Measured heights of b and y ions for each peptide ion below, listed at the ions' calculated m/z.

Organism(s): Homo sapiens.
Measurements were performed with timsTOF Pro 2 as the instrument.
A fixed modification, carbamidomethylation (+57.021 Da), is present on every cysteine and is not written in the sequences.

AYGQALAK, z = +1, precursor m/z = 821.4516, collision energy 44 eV
402.271 41 y4
420.188 47 b4
491.225 100 b5
587.351 44 y6
604.309 93 b6
675.346 22 b7
750.414 46 y7

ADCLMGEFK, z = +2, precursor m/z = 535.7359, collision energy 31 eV
294.181 46 y2
347.102 29 b3
423.224 20 y3
460.186 20 b4
480.245 94 y4
591.227 19 b5
611.286 56 y5
724.370 100 y6
884.400 65 y7
999.427 28 y8

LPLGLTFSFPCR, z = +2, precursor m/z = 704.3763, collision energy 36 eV
324.228 54 b3
381.250 100 b4
432.202 44 y3
494.334 38 b5
579.271 34 y4
595.381 39 b6
666.303 70 y5
742.450 45 b7
813.371 100 y6
829.482 42 b8
914.419 41 y7
976.550 73 b9
1027.503 47 y8
1084.524 75 y9
1197.609 36 y10
1294.661 43 y11

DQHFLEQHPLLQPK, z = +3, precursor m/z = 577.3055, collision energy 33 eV
244.166 45 y2
381.152 64 b3
518.236 100 b8++
566.762 47 b9++
598.392 4 y5
641.304 16 b5
679.846 45 b11++
695.445 29 y6
743.912 49 y12++
770.347 60 b6
898.405 38 b7
960.562 16 y8

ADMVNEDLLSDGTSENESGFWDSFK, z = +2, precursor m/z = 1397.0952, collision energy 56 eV
318.112 70 b3
381.213 97 y3
417.180 76 b4
496.240 88 y4
531.223 54 b5
660.266 72 b6
682.320 100 y5
775.293 64 b7
886.409 51 y7
888.377 50 b8
973.441 39 y8
1001.461 74 b9
1088.493 37 b10
1102.484 48 y9
1203.520 37 b11
1216.527 59 y10
1260.541 54 b12
1432.602 98 y12
1448.621 7 b14
1590.671 57 y14